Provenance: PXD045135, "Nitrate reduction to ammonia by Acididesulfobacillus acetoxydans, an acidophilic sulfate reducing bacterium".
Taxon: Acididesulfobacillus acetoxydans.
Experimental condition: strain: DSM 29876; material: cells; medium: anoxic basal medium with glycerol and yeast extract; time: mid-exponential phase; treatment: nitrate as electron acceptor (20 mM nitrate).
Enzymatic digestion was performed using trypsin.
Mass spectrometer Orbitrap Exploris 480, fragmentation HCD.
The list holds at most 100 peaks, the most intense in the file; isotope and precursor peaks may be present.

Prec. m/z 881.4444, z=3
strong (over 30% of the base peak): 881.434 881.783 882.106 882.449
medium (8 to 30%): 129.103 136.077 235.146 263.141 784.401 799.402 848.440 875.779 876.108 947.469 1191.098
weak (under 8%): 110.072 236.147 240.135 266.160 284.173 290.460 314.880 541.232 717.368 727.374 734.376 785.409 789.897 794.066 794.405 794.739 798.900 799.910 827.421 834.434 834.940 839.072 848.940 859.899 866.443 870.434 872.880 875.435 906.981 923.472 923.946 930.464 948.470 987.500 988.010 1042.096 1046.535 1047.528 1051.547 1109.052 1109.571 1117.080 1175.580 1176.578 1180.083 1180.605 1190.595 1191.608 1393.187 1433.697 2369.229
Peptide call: YVYDKKDVAQEKEVYGEVSQHK (probable)
Chemical formula: C118H180N30O39
Theoretical neutral mass: 2641.3024 Da
Precursor mass error: +3.4 ppm
Backbone bonds with an ion: 11 of 21
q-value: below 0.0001
From protein: 4Fe-4S ferredoxin-type, iron-sulphur binding domain protein (DEACI_2563, A0A8S0WGH5)
Taxon: Acididesulfobacillus acetoxydans
Order not shown by the fragments: Y1-V2, D7-K12, E17-Q20, H21-K22
Fragment assignments:
m/z 235.146: a2+
m/z 947.469: y8+
m/z 875.779: parent-NH3+++
m/z 876.108: parent-NH3+++ isotope
m/z 799.402: b13++ isotope
m/z 1191.098: y20++ isotope
m/z 784.401: y7+
m/z 263.141: b2+
m/z 136.077: immonium Y
m/z 129.103: y1-H2O+
m/z 848.440: b14++
m/z 848.940: b14++ isotope
m/z 798.900: b13++
m/z 1175.580: y10+
m/z 794.405: y20+++ isotope
m/z 1176.578: y10+ isotope
m/z 1190.595: y20++
m/z 1046.535: y9+
m/z 1191.608: y20++ 2nd isotope
m/z 1051.547: y18++
m/z 948.470: y8+ isotope
m/z 1109.052: y19++
m/z 794.066: y20+++
m/z 734.376: b12++
m/z 284.173: y2+
m/z 987.500: y17++
m/z 875.435: parent-H2O+++
m/z 541.232: b4+
m/z 799.910: b13++ 2nd isotope
m/z 794.739: y20+++ 2nd isotope
m/z 789.897: b13-H2O++
m/z 785.409: y7+ isotope
m/z 923.472: y16++
m/z 988.010: y17++ isotope
m/z 110.072: immonium H
m/z 1180.083: b20++
m/z 727.374: y6+